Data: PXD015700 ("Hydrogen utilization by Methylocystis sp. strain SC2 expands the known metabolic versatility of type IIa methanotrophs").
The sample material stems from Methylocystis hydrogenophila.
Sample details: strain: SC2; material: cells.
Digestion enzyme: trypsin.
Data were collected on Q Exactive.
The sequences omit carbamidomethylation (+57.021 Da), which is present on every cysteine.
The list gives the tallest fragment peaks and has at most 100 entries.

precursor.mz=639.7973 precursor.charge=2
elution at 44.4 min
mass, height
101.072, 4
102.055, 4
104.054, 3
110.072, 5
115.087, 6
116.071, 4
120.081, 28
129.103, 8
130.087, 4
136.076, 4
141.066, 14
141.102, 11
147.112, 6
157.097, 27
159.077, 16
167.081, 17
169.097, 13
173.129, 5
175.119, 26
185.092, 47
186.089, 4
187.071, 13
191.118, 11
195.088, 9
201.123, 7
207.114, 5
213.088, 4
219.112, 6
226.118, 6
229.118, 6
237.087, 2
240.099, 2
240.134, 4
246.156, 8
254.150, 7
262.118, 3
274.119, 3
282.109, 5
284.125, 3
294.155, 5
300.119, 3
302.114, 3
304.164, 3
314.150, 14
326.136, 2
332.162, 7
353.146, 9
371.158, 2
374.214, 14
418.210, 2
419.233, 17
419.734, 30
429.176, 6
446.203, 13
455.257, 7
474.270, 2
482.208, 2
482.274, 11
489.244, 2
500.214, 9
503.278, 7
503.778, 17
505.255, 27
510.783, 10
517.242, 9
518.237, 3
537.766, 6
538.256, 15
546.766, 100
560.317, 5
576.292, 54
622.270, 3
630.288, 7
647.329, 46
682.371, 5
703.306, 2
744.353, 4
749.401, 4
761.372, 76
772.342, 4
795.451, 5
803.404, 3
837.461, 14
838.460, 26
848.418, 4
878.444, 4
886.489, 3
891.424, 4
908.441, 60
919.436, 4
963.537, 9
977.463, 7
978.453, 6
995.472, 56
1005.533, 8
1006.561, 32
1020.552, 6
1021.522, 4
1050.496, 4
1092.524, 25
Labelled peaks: imm(Q) at 101.072, imm(M) at 104.054, imm(F) at 120.081, internal PS-CO at 157.097, a2+ at 159.077, internal PS-H2O at 167.081, y1+ at 175.119, internal PS at 185.092, internal NA at 186.089, b2+ at 187.071, internal DP at 213.088, y2+ at 246.156, internal FN at 262.118, internal DPS-H2O at 282.109, b3+ at 284.125, internal DPS at 300.119, internal PSF-H2O at 314.150, internal PSF at 332.162, b4-H2O+ at 353.146, b4+ at 371.158, y3+ at 374.214, internal PSFN at 446.203, b5-H2O+ at 500.214, y4+ at 505.255, internal PSFNA at 517.242, y10-H2O++ at 537.766, y10-NH3++ at 538.256, y10++ at 546.766, y5+ at 576.292, y6+ at 647.329, b7+ at 703.306, y7+ at 761.372, y8+ at 908.441, y9-H2O+ at 977.463, y9-NH3+ at 978.453, y9+ at 995.472, y10+ at 1092.524
Match: ADPSFNAAMQAR (almost certain)
Modifications: none
Share of listed intensity explained: 63%
Source protein: L,D-transpeptidase (EHO51_01910, A0A3G8M378)
Protein positions: 290-301